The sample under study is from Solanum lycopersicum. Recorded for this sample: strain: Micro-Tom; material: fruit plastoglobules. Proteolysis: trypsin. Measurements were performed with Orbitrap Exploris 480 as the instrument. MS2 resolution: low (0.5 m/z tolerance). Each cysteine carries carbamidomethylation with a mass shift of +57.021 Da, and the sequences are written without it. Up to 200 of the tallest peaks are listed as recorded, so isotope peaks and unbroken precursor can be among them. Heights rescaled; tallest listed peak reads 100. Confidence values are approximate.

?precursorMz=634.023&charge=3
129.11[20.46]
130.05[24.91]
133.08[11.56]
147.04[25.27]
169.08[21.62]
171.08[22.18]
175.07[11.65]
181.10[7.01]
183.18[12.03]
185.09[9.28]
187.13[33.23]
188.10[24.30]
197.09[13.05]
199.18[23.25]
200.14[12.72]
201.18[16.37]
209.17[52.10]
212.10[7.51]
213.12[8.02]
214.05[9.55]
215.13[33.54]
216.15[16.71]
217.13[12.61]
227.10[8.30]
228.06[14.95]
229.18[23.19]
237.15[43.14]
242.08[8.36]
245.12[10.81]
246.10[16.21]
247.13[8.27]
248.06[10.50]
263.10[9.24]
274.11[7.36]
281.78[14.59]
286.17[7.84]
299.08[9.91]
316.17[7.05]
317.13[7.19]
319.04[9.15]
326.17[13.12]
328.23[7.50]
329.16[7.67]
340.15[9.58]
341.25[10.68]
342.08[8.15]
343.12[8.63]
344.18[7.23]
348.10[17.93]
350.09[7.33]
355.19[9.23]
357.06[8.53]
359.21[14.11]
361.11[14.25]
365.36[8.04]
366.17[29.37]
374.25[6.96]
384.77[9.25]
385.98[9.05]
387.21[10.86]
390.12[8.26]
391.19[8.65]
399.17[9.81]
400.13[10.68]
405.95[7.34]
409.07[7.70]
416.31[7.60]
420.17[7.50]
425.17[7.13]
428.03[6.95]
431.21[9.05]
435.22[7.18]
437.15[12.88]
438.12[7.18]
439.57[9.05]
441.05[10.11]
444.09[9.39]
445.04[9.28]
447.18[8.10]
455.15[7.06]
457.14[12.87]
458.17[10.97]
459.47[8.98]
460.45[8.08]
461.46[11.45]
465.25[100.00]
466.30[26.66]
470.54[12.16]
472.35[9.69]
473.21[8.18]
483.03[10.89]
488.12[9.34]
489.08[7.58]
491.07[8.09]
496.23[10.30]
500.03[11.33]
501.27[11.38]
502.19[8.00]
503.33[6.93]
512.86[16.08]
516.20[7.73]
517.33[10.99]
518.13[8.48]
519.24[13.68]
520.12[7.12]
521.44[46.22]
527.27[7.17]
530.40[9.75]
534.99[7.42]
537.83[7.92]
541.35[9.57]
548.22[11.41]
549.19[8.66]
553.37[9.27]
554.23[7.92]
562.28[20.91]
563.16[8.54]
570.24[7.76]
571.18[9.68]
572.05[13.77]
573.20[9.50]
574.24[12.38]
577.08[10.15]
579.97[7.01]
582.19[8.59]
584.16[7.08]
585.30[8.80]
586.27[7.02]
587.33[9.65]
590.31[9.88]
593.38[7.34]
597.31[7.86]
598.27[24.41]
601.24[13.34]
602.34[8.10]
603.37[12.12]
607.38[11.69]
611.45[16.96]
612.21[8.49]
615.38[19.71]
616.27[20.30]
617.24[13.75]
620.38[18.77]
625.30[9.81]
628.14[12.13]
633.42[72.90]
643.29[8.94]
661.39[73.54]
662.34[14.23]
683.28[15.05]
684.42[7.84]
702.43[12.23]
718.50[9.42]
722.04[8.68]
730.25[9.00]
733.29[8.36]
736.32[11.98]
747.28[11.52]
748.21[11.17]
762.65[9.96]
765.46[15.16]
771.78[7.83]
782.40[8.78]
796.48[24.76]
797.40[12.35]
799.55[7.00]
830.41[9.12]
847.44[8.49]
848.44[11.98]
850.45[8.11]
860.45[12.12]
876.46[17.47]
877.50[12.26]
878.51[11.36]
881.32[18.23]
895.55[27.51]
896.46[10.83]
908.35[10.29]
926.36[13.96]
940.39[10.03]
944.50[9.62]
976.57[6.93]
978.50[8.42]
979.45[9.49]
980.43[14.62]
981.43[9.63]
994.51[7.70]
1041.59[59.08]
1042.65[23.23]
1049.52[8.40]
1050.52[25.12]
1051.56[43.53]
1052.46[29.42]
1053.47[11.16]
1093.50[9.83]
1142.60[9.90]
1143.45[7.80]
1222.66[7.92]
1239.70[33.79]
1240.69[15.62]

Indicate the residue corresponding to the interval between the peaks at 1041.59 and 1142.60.
Here the gap is 101.01, a match for threonine (T) with its residue mass of 101.05.

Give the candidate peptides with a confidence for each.
HVEVPVPTPNKDEVLVK (prob. 99%)

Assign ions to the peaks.
ion	m/z
y1-H2O+	129.11
y1+	147.04
a2+	209.17
b2+	237.15
y2+	246.10
y3-H2O+	341.25
y3+	359.21
b3+	366.17
b4+	465.25
b4+ 13C	466.30
y9++	521.44
b5+	562.28
b5+ 13C	563.16
y10++	572.05
y5+	587.33
y11++	620.38
b6+	661.39
b6+ 13C	662.34
y6+	702.43
y13++	718.50
b13++	722.04
y7+	830.41
y8+	944.50
y9+	1041.59
y9+ 13C	1042.65
y10+	1142.60
y10+ 13C	1143.45
y11-NH3+	1222.66
y11+	1239.70
y11+ 13C	1240.69

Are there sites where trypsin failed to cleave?
Yes: after K11 (1 in all).

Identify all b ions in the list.
b2, b3, b4, b5, b6 and b13.

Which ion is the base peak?
What appears at m/z 465.25 is b4+, namely the first 4 residues (HVEV), charge 1+.